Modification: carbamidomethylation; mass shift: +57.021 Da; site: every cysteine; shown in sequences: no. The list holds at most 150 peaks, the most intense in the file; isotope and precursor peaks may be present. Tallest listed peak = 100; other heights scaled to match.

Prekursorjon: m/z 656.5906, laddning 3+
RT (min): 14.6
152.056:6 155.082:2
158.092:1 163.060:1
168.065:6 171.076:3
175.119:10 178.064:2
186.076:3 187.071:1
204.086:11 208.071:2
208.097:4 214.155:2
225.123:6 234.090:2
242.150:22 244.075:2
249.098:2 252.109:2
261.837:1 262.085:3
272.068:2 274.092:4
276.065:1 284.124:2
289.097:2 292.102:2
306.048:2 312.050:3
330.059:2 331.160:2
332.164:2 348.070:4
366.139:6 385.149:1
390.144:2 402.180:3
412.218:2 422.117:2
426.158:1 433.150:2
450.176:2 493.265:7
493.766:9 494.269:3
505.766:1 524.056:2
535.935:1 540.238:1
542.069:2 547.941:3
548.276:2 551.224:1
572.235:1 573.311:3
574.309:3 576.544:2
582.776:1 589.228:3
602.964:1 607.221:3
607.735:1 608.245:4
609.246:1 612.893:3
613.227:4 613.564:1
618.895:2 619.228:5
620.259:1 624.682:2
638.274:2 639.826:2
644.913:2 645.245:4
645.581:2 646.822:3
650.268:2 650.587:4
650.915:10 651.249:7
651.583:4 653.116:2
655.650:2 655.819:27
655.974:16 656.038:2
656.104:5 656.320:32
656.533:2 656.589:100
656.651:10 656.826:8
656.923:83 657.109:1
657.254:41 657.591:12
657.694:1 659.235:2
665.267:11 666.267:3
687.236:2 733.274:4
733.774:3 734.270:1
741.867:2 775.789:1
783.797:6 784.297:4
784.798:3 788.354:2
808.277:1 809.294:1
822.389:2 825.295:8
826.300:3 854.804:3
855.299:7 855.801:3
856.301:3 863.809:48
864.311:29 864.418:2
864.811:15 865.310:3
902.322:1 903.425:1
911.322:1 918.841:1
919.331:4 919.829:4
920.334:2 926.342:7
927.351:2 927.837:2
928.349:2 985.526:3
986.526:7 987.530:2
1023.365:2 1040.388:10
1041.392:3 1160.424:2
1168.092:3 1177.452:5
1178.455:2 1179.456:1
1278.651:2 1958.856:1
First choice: LQCTCQHNTCGGTCDR, 0.99
Calculated mass: 1966.7502 Da | Error: -0.1 ppm | Intensity explained: 66% | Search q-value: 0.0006 | Order not shown by the fragments: C5-Q6, C14-D15
Peak assignments:
158.092 y1-NH3
175.119 y1
214.155 a2
225.123 b2-NH3
234.090 CT-CO internal
242.150 b2
244.075 CT-H2O internal
252.109 HN internal
262.085 CT internal
276.065 CD internal
289.097 QC internal
385.149 b3-NH3
390.144 QCT internal
402.180 b3
422.117 CTC internal
426.158 CQH internal
433.150 y3-NH3
450.176 y3
551.224 y4
572.235 b9 2+
589.228 y10 2+
608.245 y5
609.246 y5 isotope
618.895 y15 3+
619.228 y15 3+ isotope
645.245 b5-H2O
650.587 prec-H2O 3+
650.915 prec-NH3 3+
651.249 prec-NH3 3+ isotope
651.583 prec-NH3 3+ 2nd isotope
656.589 prec 3+
656.923 prec 3+ isotope
657.254 prec 3+ 2nd isotope
657.591 prec 3+ 3rd isotope
665.267 y6
666.267 y6 isotope
733.274 y12 2+
733.774 y12 2+ isotope
734.270 y12 2+ 2nd isotope
783.797 y13 2+
784.297 y13 2+ isotope
784.798 y13 2+ 2nd isotope
808.277 y7-NH3
825.295 y7
826.300 y7 isotope
854.804 y14-H2O 2+
855.299 y14-NH3 2+
855.801 y14-NH3 2+ isotope
856.301 y14-NH3 2+ 2nd isotope
863.809 y14 2+
864.311 y14 2+ isotope
864.811 y14 2+ 2nd isotope
865.310 y14 2+ 3rd isotope
918.841 y15-H2O 2+
919.331 y15-NH3 2+
919.829 y15-NH3 2+ isotope
920.334 y15-NH3 2+ 2nd isotope
926.342 y8
927.351 y8 isotope
927.837 y15 2+
928.349 y8 2nd isotope
1023.365 y9-NH3
1040.388 y9
1041.392 y9 isotope
1160.424 y10-NH3
1177.452 y10
1178.455 y10 isotope
1179.456 y10 2nd isotope

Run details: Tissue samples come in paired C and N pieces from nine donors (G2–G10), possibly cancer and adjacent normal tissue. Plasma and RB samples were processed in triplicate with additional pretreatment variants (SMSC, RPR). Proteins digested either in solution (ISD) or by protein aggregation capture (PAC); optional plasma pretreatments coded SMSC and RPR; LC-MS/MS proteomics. Proteolytic enzyme: trypsin. Fragmentation method: HCD.